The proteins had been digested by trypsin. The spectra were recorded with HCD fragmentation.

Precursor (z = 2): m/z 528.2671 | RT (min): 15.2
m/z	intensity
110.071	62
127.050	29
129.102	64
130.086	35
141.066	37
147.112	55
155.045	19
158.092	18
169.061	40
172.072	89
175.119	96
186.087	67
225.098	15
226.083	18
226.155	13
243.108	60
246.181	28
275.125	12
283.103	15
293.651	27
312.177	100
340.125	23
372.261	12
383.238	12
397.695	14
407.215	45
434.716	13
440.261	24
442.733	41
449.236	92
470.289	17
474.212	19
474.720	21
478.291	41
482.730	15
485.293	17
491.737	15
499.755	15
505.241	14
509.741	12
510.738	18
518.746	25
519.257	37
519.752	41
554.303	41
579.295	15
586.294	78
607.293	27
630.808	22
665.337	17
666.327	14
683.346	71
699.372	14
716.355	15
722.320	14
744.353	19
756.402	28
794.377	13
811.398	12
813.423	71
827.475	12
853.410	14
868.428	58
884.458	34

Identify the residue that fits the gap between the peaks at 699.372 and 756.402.
For a gap of 57.030, the match is glycine (G), with residue mass 57.021.

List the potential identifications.
GNAGGLHHHR
P(correct): 0.99

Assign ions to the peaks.
y2+ = 312.177, y1+ = 175.119, y3+ = 449.236, b2+ = 172.072, y4+ = 586.294, y7+ = 813.423, internal-NA = 186.087, immonium H = 110.071, b3+ = 243.108, y7++ = 407.215, y8++ = 442.733, prec-NH3++ = 519.752, prec-H2O++ = 519.257, y8+ = 884.458, y6+ = 756.402, b7+ = 607.293, b5-NH3+ = 340.125, b8+ = 744.353, b2-NH3+ = 155.045, b3-NH3+ = 226.083, y1-NH3+ = 158.092, a8+ = 716.355, b4-NH3+ = 283.103, a7+ = 579.295, y9++ = 499.755, b3-H2O+ = 225.098, y5+ = 699.372, internal-HH = 275.125

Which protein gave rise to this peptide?
Large ribosomal subunit protein uL15 (RPL27A, P46776), residues 33 to 42.